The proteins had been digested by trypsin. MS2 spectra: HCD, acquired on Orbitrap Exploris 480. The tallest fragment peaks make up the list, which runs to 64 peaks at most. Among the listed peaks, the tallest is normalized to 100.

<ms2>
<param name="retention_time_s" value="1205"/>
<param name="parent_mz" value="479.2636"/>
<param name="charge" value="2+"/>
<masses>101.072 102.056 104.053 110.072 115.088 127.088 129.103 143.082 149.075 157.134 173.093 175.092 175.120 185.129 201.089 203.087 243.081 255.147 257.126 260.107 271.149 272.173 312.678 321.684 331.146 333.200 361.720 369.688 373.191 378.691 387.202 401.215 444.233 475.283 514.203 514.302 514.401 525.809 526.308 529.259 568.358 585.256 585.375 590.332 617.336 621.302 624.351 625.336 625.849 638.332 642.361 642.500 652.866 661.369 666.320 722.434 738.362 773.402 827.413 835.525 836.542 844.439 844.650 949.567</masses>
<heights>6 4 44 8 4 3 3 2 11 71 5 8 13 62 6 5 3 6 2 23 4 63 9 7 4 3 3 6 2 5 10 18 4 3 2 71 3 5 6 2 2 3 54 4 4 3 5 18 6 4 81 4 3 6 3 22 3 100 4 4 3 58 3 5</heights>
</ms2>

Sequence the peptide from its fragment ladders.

For precursor m/z 479.2636 and charge 2+: neutral mass 956.513 Da.

y series, C-terminal residue first, counted from water plus a proton (19.018):
y1 175.120: +156.102 = R
y2 272.173: +97.053 = P
y3 401.215: +129.042 = E
y4 514.302: +113.087 = L/I
y5 642.361: +128.059 = Q
y6 773.402: +131.041 = M
y7 844.439: +71.037 = A
End of the y ladder to MH+: 113.08 = L/I

Stepping through the b ions from the N-terminus, beginning from a proton (1.007):
b2 185.129: +184.122 = a mass that would fit A + L/I
b4 444.233: +259.104 = a mass that would fit C + R, or M + Q

Spectrum assigned to LAMQLEPR (calc. 956.511 Da). The ladders do not distinguish L from I.

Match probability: 90%
Annotated peaks:
101.072  Imm-Q
102.056  Imm-E
104.053  Imm-M
157.134  a2
175.092  AM-CO internal
175.120  y1
185.129  b2
203.087  AM internal
255.147  y2-NH3
260.107  MQ internal
272.173  y2
312.678  y5-H2O++
321.684  y5++
331.146  AMQ internal
373.191  MQL internal
378.691  y6-NH3++
387.202  y6++
401.215  y3
444.233  b4
514.302  y4
624.351  y5-H2O
625.336  y5-NH3
642.361  y5
773.402  y6
827.413  y7-NH3
844.439  y7
Likely co-fragmented peptide: LAAETNLHPSILR, charge 3, m/z 478.94; its peaks: y5 585.375, y6 722.434, y7 835.525, y8 949.567